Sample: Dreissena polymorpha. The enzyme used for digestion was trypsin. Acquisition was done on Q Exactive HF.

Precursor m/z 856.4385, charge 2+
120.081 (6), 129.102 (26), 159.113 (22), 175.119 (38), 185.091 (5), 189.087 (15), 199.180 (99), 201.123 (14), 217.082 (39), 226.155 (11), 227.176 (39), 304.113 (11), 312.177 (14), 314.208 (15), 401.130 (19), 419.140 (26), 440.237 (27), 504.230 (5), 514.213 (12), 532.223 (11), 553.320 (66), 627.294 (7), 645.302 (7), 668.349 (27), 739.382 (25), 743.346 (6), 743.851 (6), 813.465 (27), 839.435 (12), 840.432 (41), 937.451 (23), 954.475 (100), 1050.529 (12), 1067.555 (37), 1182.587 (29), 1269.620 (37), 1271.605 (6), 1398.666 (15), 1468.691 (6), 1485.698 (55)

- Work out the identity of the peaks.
  175.119 -> y1, 189.087 -> int(SE-CO), 199.180 -> a2, 201.123 -> int(IS), 217.082 -> int(SE), 227.176 -> b2, 304.113 -> int(SES), 312.177 -> y2, 314.208 -> b3, 419.140 -> int(SESD), 440.237 -> y3, 553.320 -> y4, 627.294 -> b6-H2O, 645.302 -> b6, 668.349 -> y5, 739.382 -> y6, 743.346 -> y13^2+, 743.851 -> y13^2+ M+1, 840.432 -> y7, 937.451 -> y8-NH3, 954.475 -> y8, 1050.529 -> y9-NH3, 1067.555 -> y9, 1182.587 -> y10, 1269.620 -> y11, 1398.666 -> y12, 1485.698 -> y13

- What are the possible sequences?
  LISESDINTADIQHR
Posterior probability: 99%
Other possibilities: none in contention